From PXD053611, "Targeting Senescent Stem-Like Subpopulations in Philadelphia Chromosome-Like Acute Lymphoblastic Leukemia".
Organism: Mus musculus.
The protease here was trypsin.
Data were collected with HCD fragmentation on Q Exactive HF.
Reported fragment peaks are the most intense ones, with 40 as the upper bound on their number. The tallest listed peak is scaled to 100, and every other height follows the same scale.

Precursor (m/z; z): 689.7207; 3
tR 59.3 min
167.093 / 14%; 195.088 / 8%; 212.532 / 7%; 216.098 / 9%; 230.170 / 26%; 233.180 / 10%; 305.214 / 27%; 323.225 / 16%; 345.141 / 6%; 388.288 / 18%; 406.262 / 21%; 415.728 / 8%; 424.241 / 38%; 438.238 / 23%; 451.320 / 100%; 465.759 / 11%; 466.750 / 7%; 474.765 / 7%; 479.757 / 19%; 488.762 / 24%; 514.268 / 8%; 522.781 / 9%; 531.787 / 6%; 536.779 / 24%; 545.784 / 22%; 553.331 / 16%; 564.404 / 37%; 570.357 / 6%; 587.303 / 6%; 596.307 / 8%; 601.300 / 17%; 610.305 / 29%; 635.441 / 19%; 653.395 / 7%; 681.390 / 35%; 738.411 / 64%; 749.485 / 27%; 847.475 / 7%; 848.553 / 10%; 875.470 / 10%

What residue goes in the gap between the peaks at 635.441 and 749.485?
That is a gap of 114.044, so it matches asparagine (N) (residue mass 114.043).

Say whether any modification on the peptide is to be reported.
The answer is yes: a TMTpro tag on the N-terminus and a TMTpro tag on K13.

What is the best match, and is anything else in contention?
1. (+304.21)-TFQGHTNEVNAIK(+304.21)	0.99

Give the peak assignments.
451.320 = y1; 738.411 = b4; 564.404 = y2; 681.390 = b3; 610.305 = b8++; 749.485 = y4; 305.214 = intact tag; 488.762 = b6++; 536.779 = b7-H2O++; 438.238 = b5++; 545.784 = b7++; 406.262 = b1; 635.441 = y3; 479.757 = b6-H2O++; 601.300 = b8-H2O++; 553.331 = b2; 167.093 = GH-CO internal; 875.470 = b5; 848.553 = y5; 216.098 = TN internal; 195.088 = GH internal; 847.475 = a5; 653.395 = a3; 345.141 = TNE internal

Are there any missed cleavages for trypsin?
No, none.

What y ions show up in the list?
y1, y2, y3, y4 and y5.

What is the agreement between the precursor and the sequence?
Against the calculated m/z of 689.7208, the error is -0.2 ppm.

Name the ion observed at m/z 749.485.
The identity of the m/z 749.485 peak is y4: the last 4 residues (NAIK), charge 1+.